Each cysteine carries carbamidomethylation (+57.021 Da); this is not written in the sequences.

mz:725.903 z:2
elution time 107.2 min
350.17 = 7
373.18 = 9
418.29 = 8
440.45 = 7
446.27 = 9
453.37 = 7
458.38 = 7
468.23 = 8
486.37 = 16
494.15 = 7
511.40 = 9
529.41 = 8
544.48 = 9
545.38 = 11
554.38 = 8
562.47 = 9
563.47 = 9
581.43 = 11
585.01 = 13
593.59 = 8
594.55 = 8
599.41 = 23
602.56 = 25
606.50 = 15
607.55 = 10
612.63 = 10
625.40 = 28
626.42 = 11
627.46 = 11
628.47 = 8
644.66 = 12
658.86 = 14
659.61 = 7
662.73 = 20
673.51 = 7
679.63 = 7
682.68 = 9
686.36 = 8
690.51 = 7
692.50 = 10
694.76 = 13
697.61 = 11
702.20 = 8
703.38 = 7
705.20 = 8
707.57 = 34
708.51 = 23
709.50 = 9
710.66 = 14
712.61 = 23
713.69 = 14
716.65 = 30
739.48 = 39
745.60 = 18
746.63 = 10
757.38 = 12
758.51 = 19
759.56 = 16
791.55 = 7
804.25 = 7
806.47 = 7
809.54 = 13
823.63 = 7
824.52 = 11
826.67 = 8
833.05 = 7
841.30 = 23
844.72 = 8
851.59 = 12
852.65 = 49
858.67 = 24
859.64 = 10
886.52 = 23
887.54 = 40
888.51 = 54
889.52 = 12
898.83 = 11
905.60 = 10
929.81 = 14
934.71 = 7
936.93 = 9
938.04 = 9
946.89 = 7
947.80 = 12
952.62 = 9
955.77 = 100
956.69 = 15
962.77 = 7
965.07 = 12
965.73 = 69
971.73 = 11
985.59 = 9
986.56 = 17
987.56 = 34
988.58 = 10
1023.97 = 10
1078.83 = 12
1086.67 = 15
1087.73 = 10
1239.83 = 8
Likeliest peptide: SGDLILLNGDLGAGK[Label:13C(6)15N(2)]
Probability correct: 0.99
Elemental formula: C56[13C]6H107N15[15N]2O22 | Monoisotopic mass: 1449.7919 Da | Backbone bonds with an ion: 8 of 14 | Protein: tRNA threonylcarbamoyladenosine biosynthesis protein TsaE (NWMN_1959, A0A0H3K9J5) | Organism: Staphylococcus aureus | Neutral mass: 1449.791 Da | Stretches of unproven order: G2-L4, G9-D10, L11-A13, G14-K15
Labelled peaks:
373.18  b4
453.37  y5
458.38  a5
486.37  b5
581.43  b6-H2O
599.41  b6
625.40  y7
626.42  y7 isotope
673.51  y14-H2O++
682.68  y14++
712.61  b7
713.69  b7 isotope
716.65  precursor-H2O++
739.48  y8
809.54  b8-NH3
826.67  b8
852.65  y9
965.73  y10
1078.83  y11
1239.83  b13

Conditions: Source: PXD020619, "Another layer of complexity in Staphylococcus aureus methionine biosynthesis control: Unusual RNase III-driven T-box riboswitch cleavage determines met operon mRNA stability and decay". Taxon: Staphylococcus aureus subsp. aureus str. Newman. Proteolytic enzyme: trypsin. Fragmentation mode: CID. The fragment scans are low resolution (about ±0.5 m/z).